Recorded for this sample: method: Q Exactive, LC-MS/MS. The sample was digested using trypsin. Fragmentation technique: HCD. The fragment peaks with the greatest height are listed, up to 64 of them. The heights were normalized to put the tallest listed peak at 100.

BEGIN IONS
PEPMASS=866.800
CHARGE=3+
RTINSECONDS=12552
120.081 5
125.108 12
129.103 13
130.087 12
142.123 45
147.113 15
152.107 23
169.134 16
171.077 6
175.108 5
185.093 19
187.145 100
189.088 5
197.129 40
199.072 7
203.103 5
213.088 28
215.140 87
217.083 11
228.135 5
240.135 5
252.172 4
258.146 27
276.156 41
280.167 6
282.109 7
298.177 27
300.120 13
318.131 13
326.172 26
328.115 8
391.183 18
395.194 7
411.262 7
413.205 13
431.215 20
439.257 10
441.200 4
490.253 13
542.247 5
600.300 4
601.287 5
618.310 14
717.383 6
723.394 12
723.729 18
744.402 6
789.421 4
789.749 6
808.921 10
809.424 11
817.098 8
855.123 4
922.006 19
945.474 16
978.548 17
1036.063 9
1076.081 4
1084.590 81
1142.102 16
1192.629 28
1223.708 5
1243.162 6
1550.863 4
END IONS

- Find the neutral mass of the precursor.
  Neutral mass: 2597.378 Da; formula: (m/z − 1.00728) × 3.

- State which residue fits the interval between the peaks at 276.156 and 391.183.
  The interval measures 115.027 and matches aspartate (D), residue mass 115.027.

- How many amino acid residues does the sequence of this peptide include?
  It has 23 residues.

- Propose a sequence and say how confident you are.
  LTTDPDLILEVLRSSPMVQVDEK
Confidence: confident, 99%

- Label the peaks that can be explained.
  y1-H2O = 129.103, y1-NH3 = 130.087, y1 = 147.113, internal-TT-CO = 175.108, internal-SP = 185.093, a2 = 187.145, internal-TD-CO = 189.088, b2-H2O = 197.129, internal-TD-H2O = 199.072, internal-TT = 203.103, internal-DP = 213.088, b2 = 215.140, internal-TD = 217.083, internal-VQ = 228.135, y2-H2O = 258.146, y2 = 276.156, b3-H2O = 298.177, internal-TTD-H2O = 300.120, internal-TTD = 318.131, internal-PDL = 326.172, internal-DPD = 328.115, y3 = 391.183, b4-H2O = 413.205, b4 = 431.215, internal-PDLI = 439.257, internal-DPDL = 441.200, y4 = 490.253, y5-H2O = 600.300, y5-NH3 = 601.287, y5 = 618.310, y6 = 717.383, y13++ = 744.402, y14++ = 808.921, y14++ iso1 = 809.424, y16++ = 922.006, y8 = 945.474, y17++ = 978.548, y18++ = 1036.063, y19-NH3++ = 1076.081, y19++ = 1084.590, y20++ = 1142.102, y21++ = 1192.629

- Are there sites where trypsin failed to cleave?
  1, located after R13.